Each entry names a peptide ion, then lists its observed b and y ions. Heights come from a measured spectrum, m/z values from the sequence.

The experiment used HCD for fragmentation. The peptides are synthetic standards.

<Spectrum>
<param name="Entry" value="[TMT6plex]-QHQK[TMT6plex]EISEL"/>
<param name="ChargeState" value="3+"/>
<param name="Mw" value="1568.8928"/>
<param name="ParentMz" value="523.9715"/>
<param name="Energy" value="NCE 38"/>
<ms2>
  <Peak mz="132.102" intensity="21.74" ann="y(1)"/>
  <Peak mz="248.147" intensity="17.40" ann="b(2)^2+"/>
  <Peak mz="261.145" intensity="2.17" ann="y(2)"/>
  <Peak mz="312.177" intensity="47.82" ann="b(3)^2+"/>
  <Peak mz="348.177" intensity="4.35" ann="y(3)"/>
  <Peak mz="358.229" intensity="39.15" ann="b(1)"/>
  <Peak mz="490.806" intensity="39.15" ann="b(4)^2+"/>
  <Peak mz="495.288" intensity="52.18" ann="b(2)"/>
  <Peak mz="555.327" intensity="100.00" ann="b(5)^2+"/>
  <Peak mz="611.869" intensity="26.09" ann="b(6)^2+"/>
  <Peak mz="623.346" intensity="4.35" ann="b(3)"/>
  <Peak mz="655.385" intensity="19.57" ann="b(7)^2+"/>
  <Peak mz="719.906" intensity="15.22" ann="b(8)^2+"/>
  <Peak mz="947.561" intensity="4.35" ann="y(6)"/>
</ms2>
</Spectrum>

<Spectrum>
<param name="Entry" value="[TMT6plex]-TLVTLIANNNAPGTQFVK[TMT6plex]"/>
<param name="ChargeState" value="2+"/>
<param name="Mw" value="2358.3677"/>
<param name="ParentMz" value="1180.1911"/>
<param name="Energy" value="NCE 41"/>
<ms2>
  <Peak mz="331.218" intensity="64.01" ann="b(1)"/>
  <Peak mz="376.276" intensity="66.02" ann="y(1)"/>
  <Peak mz="444.302" intensity="87.99" ann="b(2)"/>
  <Peak mz="475.344" intensity="23.00" ann="y(2)"/>
  <Peak mz="543.370" intensity="87.01" ann="b(3)"/>
  <Peak mz="622.413" intensity="28.00" ann="y(3)"/>
  <Peak mz="644.418" intensity="100.00" ann="b(4)"/>
  <Peak mz="750.471" intensity="8.00" ann="y(4)"/>
  <Peak mz="757.502" intensity="66.99" ann="b(5)"/>
  <Peak mz="851.519" intensity="10.00" ann="y(5)"/>
  <Peak mz="870.586" intensity="32.01" ann="b(6)"/>
  <Peak mz="908.540" intensity="7.00" ann="y(6)"/>
  <Peak mz="941.623" intensity="13.00" ann="b(7)"/>
  <Peak mz="1005.593" intensity="43.99" ann="y(7)"/>
</ms2>
</Spectrum>

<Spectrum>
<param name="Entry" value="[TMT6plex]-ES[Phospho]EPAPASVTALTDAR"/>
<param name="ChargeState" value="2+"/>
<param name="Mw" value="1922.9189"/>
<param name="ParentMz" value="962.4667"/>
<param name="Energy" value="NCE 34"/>
<ms2>
  <Peak mz="175.119" intensity="17.00" ann="y(1)"/>
  <Peak mz="246.156" intensity="100.00" ann="y(2)"/>
  <Peak mz="359.213" intensity="34.01" ann="b(1)"/>
  <Peak mz="361.183" intensity="5.00" ann="y(3)"/>
  <Peak mz="462.231" intensity="3.00" ann="y(4)"/>
  <Peak mz="526.211" intensity="8.00" ann="b(2)"/>
  <Peak mz="646.352" intensity="4.00" ann="y(6)"/>
  <Peak mz="655.254" intensity="8.00" ann="b(3)"/>
  <Peak mz="747.400" intensity="6.00" ann="y(7)"/>
  <Peak mz="823.344" intensity="12.00" ann="b(5)"/>
  <Peak mz="846.468" intensity="4.00" ann="y(8)"/>
  <Peak mz="933.500" intensity="5.00" ann="y(9)"/>
  <Peak mz="991.434" intensity="3.00" ann="b(7)"/>
  <Peak mz="1004.537" intensity="2.00" ann="y(10)"/>
  <Peak mz="1101.590" intensity="15.00" ann="y(11)"/>
  <Peak mz="1172.627" intensity="3.00" ann="y(12)"/>
  <Peak mz="1269.680" intensity="34.01" ann="y(13)"/>
  <Peak mz="1398.722" intensity="6.00" ann="y(14)"/>
</ms2>
</Spectrum>

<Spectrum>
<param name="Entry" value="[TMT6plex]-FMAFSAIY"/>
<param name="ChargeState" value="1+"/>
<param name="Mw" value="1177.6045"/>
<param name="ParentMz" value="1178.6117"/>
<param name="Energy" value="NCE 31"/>
<ms2>
  <Peak mz="377.239" intensity="41.99" ann="b(1)"/>
  <Peak mz="508.279" intensity="49.00" ann="b(2)"/>
  <Peak mz="579.316" intensity="87.99" ann="b(3)"/>
  <Peak mz="726.385" intensity="64.99" ann="b(4)"/>
  <Peak mz="813.417" intensity="93.99" ann="b(5)"/>
  <Peak mz="884.454" intensity="100.00" ann="b(6)"/>
  <Peak mz="997.538" intensity="52.00" ann="b(7)"/>
</ms2>
</Spectrum>

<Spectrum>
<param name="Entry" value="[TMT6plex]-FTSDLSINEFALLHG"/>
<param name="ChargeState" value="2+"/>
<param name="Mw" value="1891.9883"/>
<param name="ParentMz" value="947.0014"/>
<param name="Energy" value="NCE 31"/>
<ms2>
  <Peak mz="213.098" intensity="100.00" ann="y(2)"/>
  <Peak mz="326.182" intensity="24.72" ann="y(3)"/>
  <Peak mz="377.239" intensity="6.74" ann="b(1)"/>
  <Peak mz="439.266" intensity="8.99" ann="y(4)"/>
  <Peak mz="478.286" intensity="4.50" ann="b(2)"/>
  <Peak mz="510.303" intensity="6.74" ann="y(5)"/>
  <Peak mz="565.318" intensity="2.25" ann="b(3)"/>
  <Peak mz="657.372" intensity="4.50" ann="y(6)"/>
  <Peak mz="680.345" intensity="21.35" ann="b(4)"/>
  <Peak mz="793.429" intensity="21.35" ann="b(5)"/>
  <Peak mz="880.461" intensity="24.72" ann="b(6)"/>
  <Peak mz="900.457" intensity="4.50" ann="y(8)"/>
  <Peak mz="909.485" intensity="13.49" ann="b(14)^2+"/>
  <Peak mz="993.545" intensity="28.10" ann="b(7)"/>
  <Peak mz="1107.588" intensity="11.24" ann="b(8)"/>
  <Peak mz="1213.658" intensity="4.50" ann="y(11)"/>
  <Peak mz="1236.631" intensity="22.47" ann="b(9)"/>
  <Peak mz="1383.699" intensity="12.36" ann="b(10)"/>
  <Peak mz="1454.736" intensity="25.85" ann="b(11)"/>
  <Peak mz="1567.821" intensity="21.35" ann="b(12)"/>
  <Peak mz="1680.905" intensity="13.49" ann="b(13)"/>
</ms2>
</Spectrum>

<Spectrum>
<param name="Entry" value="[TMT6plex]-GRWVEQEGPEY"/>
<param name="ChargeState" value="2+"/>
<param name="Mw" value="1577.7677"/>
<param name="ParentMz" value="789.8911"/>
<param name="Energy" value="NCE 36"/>
<ms2>
  <Peak mz="182.081" intensity="12.00" ann="y(1)"/>
  <Peak mz="287.192" intensity="7.00" ann="b(1)"/>
  <Peak mz="311.124" intensity="9.00" ann="y(2)"/>
  <Peak mz="408.177" intensity="52.98" ann="y(3)"/>
  <Peak mz="429.245" intensity="58.01" ann="b(5)^2+"/>
  <Peak mz="443.293" intensity="26.00" ann="b(2)"/>
  <Peak mz="465.198" intensity="20.00" ann="y(4)"/>
  <Peak mz="493.274" intensity="42.99" ann="b(6)^2+"/>
  <Peak mz="557.796" intensity="100.00" ann="b(7)^2+"/>
  <Peak mz="586.307" intensity="85.01" ann="b(8)^2+"/>
  <Peak mz="629.372" intensity="5.00" ann="b(3)"/>
  <Peak mz="634.833" intensity="39.99" ann="b(9)^2+"/>
  <Peak mz="699.354" intensity="77.00" ann="b(10)^2+"/>
  <Peak mz="728.440" intensity="17.00" ann="b(4)"/>
  <Peak mz="857.483" intensity="42.99" ann="b(5)"/>
  <Peak mz="985.542" intensity="18.99" ann="b(6)"/>
  <Peak mz="1114.584" intensity="31.01" ann="b(7)"/>
  <Peak mz="1171.606" intensity="32.01" ann="b(8)"/>
</ms2>
</Spectrum>

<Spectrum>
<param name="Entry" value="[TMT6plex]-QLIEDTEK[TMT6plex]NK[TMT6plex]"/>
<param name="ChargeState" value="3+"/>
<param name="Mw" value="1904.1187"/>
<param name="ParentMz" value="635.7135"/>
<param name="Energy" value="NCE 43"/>
<ms2>
  <Peak mz="358.229" intensity="100.00" ann="b(1)"/>
  <Peak mz="376.276" intensity="32.01" ann="y(1)"/>
  <Peak mz="424.292" intensity="12.00" ann="y(3)^2+"/>
  <Peak mz="471.313" intensity="52.00" ann="b(2)"/>
  <Peak mz="488.813" intensity="4.00" ann="y(4)^2+"/>
  <Peak mz="490.319" intensity="26.00" ann="y(2)"/>
  <Peak mz="539.337" intensity="35.01" ann="y(5)^2+"/>
  <Peak mz="584.397" intensity="21.00" ann="b(3)"/>
  <Peak mz="596.851" intensity="6.00" ann="y(6)^2+"/>
  <Peak mz="661.372" intensity="7.00" ann="y(7)^2+"/>
  <Peak mz="708.411" intensity="5.00" ann="b(8)^2+"/>
  <Peak mz="713.440" intensity="12.00" ann="b(4)"/>
  <Peak mz="717.914" intensity="9.00" ann="y(8)^2+"/>
  <Peak mz="765.432" intensity="4.00" ann="b(9)^2+"/>
  <Peak mz="774.456" intensity="15.00" ann="y(9)^2+"/>
  <Peak mz="828.466" intensity="28.00" ann="b(5)"/>
  <Peak mz="847.577" intensity="4.00" ann="y(3)"/>
  <Peak mz="929.514" intensity="4.00" ann="b(6)"/>
  <Peak mz="1058.557" intensity="6.00" ann="b(7)"/>
  <Peak mz="1077.667" intensity="2.00" ann="y(5)"/>
  <Peak mz="1192.694" intensity="2.00" ann="y(6)"/>
  <Peak mz="1321.736" intensity="4.00" ann="y(7)"/>
</ms2>
</Spectrum>

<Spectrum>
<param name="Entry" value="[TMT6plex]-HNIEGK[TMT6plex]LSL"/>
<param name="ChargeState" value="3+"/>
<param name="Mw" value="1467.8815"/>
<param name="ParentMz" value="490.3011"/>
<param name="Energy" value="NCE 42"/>
<ms2>
  <Peak mz="110.071" intensity="5.00" ann="imm(H)"/>
  <Peak mz="132.102" intensity="9.00" ann="y(1)"/>
  <Peak mz="184.118" intensity="18.01" ann="b(1)^2+"/>
  <Peak mz="219.134" intensity="10.00" ann="y(2)"/>
  <Peak mz="241.140" intensity="74.02" ann="b(2)^2+"/>
  <Peak mz="297.682" intensity="9.00" ann="b(3)^2+"/>
  <Peak mz="362.203" intensity="4.00" ann="b(4)^2+"/>
  <Peak mz="367.229" intensity="100.00" ann="b(1)"/>
  <Peak mz="390.714" intensity="3.00" ann="b(5)^2+"/>
  <Peak mz="481.272" intensity="81.01" ann="b(2)"/>
  <Peak mz="569.343" intensity="11.00" ann="b(6)^2+"/>
  <Peak mz="594.356" intensity="6.00" ann="b(3)"/>
  <Peak mz="689.476" intensity="2.00" ann="y(4)"/>
  <Peak mz="723.399" intensity="2.00" ann="b(4)"/>
  <Peak mz="746.497" intensity="11.00" ann="y(5)"/>
  <Peak mz="780.420" intensity="2.00" ann="b(5)"/>
  <Peak mz="875.540" intensity="5.00" ann="y(6)"/>
</ms2>
</Spectrum>